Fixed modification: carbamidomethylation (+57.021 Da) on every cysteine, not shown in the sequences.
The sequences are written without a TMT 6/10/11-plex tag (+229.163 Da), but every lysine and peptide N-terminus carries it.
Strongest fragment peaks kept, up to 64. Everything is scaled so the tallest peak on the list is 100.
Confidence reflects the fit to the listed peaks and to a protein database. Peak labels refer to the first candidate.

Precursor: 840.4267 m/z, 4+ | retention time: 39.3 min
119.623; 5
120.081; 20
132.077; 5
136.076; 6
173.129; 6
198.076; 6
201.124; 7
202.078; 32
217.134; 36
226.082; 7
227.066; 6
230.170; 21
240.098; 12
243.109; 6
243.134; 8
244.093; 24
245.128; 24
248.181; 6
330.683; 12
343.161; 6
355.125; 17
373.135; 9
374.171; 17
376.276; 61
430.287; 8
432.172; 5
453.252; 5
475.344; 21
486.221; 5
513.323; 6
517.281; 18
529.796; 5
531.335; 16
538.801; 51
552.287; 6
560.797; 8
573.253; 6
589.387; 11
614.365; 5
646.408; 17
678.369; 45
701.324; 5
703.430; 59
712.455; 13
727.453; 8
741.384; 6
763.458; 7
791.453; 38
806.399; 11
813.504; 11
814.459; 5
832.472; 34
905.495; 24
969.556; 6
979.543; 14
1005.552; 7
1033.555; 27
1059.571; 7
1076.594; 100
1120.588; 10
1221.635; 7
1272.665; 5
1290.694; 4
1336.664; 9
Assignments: y1 +K = 376.276; y2 +V = 475.344; y3 +N = 589.387; y4 +G = 646.408; y5 +G = 703.430; y6 +E = 832.472; y7 +F = 979.543; y8 +P = 1076.594; y8++ = 538.801; y10 +DV = 1290.694; b2 +SL = 430.287; b3 +T = 531.335; b4 +M(ox) = 678.369; b5 +I = 791.453; b6 +N = 905.495; b7 +Q = 1033.555; b8 +S = 1120.588; b9 +T = 1221.635; b10 +D = 1336.664; y6-H2O = 814.459; y8-NH3 = 1059.571; y8-H2O++ = 529.796; b3-H2O = 513.323; b5-CH4SO = 727.453; b7-CH4SO = 969.556; b10-CH4SO = 1272.665; a5 = 763.458; int(SL-CO) = 173.129; int(SL) = 201.124; int(PF-CO) = 217.134; int(NQ) = 243.109; int(LE) = 243.134; int(DQ) = 244.093; int(PF) = 245.128; int(QDV) = 343.161; int(EQD-H2O) = 355.125; int(EQD) = 373.135; int(PFE) = 374.171; int(QSTD) = 432.172; int(LEQD) = 486.221; F immonium = 120.081; tag ion = 230.170
Match: SLTM(ox)INQSTDQFSLEQDVPFEGGNVK (0.99)
Mods: oxidation on M4 | Error: -0.8 ppm | Backbone bonds with an ion: 18 of 25 | Precursor neutral mass: 3357.678 Da | Termini: one end was not made by the enzyme

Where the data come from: The sample under study is from Chryseobacterium sp. P567. Proteolytic enzyme: trypsin. Which instrument and fragmentation? Orbitrap Exploris 480 and HCD.